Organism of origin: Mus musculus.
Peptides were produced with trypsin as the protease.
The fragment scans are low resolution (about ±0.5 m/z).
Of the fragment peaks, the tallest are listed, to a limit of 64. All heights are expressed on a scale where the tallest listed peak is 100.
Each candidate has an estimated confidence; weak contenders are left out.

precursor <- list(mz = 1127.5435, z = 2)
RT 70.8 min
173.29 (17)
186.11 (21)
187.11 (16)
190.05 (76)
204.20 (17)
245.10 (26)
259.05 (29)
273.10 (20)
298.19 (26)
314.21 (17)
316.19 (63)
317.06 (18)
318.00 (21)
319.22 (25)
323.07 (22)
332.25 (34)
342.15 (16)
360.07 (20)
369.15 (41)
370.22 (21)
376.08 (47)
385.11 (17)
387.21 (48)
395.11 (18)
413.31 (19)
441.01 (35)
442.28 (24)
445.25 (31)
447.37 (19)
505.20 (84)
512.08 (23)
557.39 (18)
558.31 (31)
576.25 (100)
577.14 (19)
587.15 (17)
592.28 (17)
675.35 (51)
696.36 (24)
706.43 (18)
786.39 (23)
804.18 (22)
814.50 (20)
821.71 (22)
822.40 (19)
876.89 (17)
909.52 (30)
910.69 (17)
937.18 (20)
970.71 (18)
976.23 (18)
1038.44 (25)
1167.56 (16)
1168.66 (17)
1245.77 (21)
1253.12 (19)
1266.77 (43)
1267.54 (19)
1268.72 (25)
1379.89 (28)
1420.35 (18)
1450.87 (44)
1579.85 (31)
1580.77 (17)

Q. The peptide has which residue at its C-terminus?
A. Lysine, written K.

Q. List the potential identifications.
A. [Acetyl]-M[Oxidation]EGEAVEAIVEESETFIKGK (secure)

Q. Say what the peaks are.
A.
204.20,y2
332.25,y3
445.25,y4
592.28,y5
822.40,y7
909.52,y8
1038.44,y9
1167.56,y10
1266.77,y11
1379.89,y12
1450.87,y13
1579.85,y14
190.05,b1
319.22,b2
376.08,b3
505.20,b4
576.25,b5
675.35,b6
804.18,b7
186.11,y2-H2O
314.21,y3-H2O
558.31,b5-H2O
786.39,b7-H2O
577.14,b5 iso1
910.69,y8 iso1
1580.77,y14 iso1

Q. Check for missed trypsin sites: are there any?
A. The missed-cleavage count is 1, with no cut after K18.

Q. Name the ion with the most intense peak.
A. The ion b5 gives the peak at m/z 576.25; it corresponds to the first 5 residues (MEGEA), charge 1+.

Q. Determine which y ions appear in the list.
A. y2, y3, y4, y5, y7, y8, y9, y10, y11, y12, y13 and y14.

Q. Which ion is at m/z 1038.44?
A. At m/z 1038.44 the ion is y9, which denotes the last 9 residues (ESETFIKGK), charge 1+.